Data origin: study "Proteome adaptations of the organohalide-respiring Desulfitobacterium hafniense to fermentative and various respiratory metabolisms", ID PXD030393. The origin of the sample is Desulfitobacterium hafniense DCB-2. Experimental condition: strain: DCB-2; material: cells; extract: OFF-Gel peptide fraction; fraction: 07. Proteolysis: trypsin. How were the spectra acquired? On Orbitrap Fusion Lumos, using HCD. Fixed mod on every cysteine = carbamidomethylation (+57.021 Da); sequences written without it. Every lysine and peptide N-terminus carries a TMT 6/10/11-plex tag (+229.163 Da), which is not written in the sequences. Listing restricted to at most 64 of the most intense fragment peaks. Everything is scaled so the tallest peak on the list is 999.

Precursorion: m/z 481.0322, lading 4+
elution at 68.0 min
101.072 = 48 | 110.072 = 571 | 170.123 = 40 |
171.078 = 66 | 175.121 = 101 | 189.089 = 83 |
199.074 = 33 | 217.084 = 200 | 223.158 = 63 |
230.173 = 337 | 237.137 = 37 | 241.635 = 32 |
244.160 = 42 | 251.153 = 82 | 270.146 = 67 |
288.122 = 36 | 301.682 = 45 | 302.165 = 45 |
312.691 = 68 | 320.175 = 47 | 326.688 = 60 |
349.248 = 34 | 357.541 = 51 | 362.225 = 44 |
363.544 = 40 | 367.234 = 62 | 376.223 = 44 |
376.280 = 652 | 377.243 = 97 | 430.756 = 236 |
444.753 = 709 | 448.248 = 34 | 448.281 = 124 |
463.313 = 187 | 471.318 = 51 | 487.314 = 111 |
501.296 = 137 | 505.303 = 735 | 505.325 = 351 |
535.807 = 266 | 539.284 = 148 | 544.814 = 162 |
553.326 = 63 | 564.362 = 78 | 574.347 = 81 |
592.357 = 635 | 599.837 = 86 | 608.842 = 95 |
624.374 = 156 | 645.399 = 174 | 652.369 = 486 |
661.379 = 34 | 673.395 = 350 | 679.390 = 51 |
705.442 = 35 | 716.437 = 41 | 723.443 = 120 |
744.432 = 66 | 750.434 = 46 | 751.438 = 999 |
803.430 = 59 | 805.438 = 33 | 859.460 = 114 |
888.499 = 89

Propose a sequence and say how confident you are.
{"HDGLVHISQISEK": "almost certain"}

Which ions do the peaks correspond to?
Imm-Q at 101.07; Imm-H at 110.07; int SE-CO at 189.09; int SE-H2O at 199.07; int SE at 217.08; int HI-CO at 223.16; tag ion at 230.17; int VH at 237.14; b2^2 at 241.64; y2-H2O^2 at 244.16; int HI at 251.15; b3^2 at 270.15; b4^2 at 326.69; b8^3 at 363.54; b1 at 367.23; b5^2 at 376.22; y1 at 376.28; b6^2 at 444.75; y2-H2O at 487.31; b7^2 at 501.30; y2 at 505.33; b8-H2O^2 at 535.81; b3 at 539.28; b8^2 at 544.81; y3-H2O at 574.35; y3 at 592.36; b9-H2O^2 at 599.84; b9^2 at 608.84; a4 at 624.37; b4 at 652.37; y4 at 705.44; a5 at 723.44; b5 at 751.44; b6 at 888.50

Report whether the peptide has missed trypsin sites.
Zero.

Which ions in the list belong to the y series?
y1, y2, y3 and y4.

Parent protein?
RNA binding S1 domain protein (Dhaf_1388, B8G2C6), residues 665 to 677.